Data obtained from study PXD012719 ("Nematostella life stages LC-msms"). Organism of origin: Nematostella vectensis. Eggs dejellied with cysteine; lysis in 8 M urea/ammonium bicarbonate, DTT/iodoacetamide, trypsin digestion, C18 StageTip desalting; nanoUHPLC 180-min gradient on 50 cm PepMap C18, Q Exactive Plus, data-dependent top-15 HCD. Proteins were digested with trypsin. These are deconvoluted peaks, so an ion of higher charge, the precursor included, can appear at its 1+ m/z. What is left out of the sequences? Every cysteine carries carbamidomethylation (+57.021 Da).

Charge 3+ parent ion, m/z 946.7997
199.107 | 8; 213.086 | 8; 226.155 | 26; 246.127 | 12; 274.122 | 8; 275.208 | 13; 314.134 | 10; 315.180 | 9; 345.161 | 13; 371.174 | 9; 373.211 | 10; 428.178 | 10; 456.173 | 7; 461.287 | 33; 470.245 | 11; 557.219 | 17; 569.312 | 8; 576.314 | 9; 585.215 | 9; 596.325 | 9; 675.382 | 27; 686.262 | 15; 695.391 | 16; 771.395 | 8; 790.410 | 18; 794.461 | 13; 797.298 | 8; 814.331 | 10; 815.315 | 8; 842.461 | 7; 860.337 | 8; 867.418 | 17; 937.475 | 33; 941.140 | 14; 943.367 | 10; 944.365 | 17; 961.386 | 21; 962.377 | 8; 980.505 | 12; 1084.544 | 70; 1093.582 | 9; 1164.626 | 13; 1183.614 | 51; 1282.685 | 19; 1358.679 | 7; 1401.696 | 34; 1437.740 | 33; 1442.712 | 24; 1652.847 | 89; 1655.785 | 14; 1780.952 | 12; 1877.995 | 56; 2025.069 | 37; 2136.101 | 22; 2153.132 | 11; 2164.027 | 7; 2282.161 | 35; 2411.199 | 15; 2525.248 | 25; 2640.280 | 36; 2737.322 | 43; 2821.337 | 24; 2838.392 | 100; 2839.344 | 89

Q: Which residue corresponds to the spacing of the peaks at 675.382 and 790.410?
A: The match is aspartate (D): gap 115.028, residue mass 115.027.

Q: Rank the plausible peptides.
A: TPDNEEQFPKPLCVVFFDVDWKK (prob. 99%)

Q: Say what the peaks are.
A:
y2 275.208
y3 461.287
y4 576.314
y5 675.382
y6 790.410
y7 937.475
y8 1084.544
y9 1183.614
y10 1282.685
y11 1442.712
y13 1652.847
y14 1780.952
y15 1877.995
y16 2025.069
y17 2153.132
y18 2282.161
y19 2411.199
y20 2525.248
y21 2640.280
y22 2737.322
b2 199.107
b3 314.134
b4 428.178
b5 557.219
b6 686.262
b8 961.386
b14 1655.785
y17-17 2136.101
b7-17 797.298
b8-17 944.365
parent 2838.392
PD internal 213.086
PK internal 226.155
LC-28 internal 246.127
LC internal 274.122
WK internal 315.180
PLC internal 371.174
PDNE internal 456.173
PLCV internal 470.245
PLCVV internal 569.312
PDNEE internal 585.215
PKPLC internal 596.325
PKPLCV internal 695.391

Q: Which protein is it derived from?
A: Protein disulfide-isomerase (NEMVEDRAFT_v1g218982, A7SXD7), residues 240 to 262.